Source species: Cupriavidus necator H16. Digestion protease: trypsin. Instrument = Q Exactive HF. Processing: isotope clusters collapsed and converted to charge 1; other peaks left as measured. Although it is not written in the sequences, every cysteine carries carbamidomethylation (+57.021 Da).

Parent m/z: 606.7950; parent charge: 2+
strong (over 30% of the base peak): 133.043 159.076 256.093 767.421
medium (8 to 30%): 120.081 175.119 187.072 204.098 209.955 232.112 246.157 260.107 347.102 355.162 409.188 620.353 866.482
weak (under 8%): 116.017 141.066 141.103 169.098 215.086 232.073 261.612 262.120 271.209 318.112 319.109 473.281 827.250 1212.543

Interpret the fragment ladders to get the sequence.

The precursor sits at m/z 606.7950 with charge 2+, so the neutral mass is 1211.575 Da.

In the y series, reading runs from the C-terminus and begins at water plus a proton (19.018):
y1 175.119: +156.101 = R
y2 246.157: +71.038 = A
y4 473.281: +227.124 = a gap consistent with A + R, or L/I + N, or Q + V
y5 620.353: +147.072 = F
y6 767.421: +147.068 = F
y7 866.482: +99.061 = V
The whole peptide (MH+) lies 346.10 above the last y ion, matching a gap consistent with C(+57.02) + W

b ladder, read from the N-terminal end, beginning with a proton (1.007):
b(n) 187.072: +186.065 = a gap consistent with W, or A + D, or E + G
b(n) 347.102: +160.030 = C(+57.02)

Combined: [186.065 Da]CVFF[227.124 Da]AR. These steps give only the mass of each gap.

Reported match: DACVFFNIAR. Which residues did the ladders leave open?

186.065 = DA (calculated 186.064)
227.124 = NI (calculated 227.127)
The whole peptide comes to 1211.576 Da, against 1211.575 measured.

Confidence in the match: 99%
Fragment assignments:
mz,ion
120.081,Imm-F
133.043,Imm-C(cam)
159.076,a(2)
175.119,y(1)
187.072,b(2)
232.073,internal-AC
232.112,internal-CV-CO
246.157,y(2)
260.107,internal-CV
262.120,internal-FN
319.109,a(3)
347.102,b(3)
409.188,internal-FFN
473.281,y(4)
620.353,y(5)
767.421,y(6)
866.482,y(7)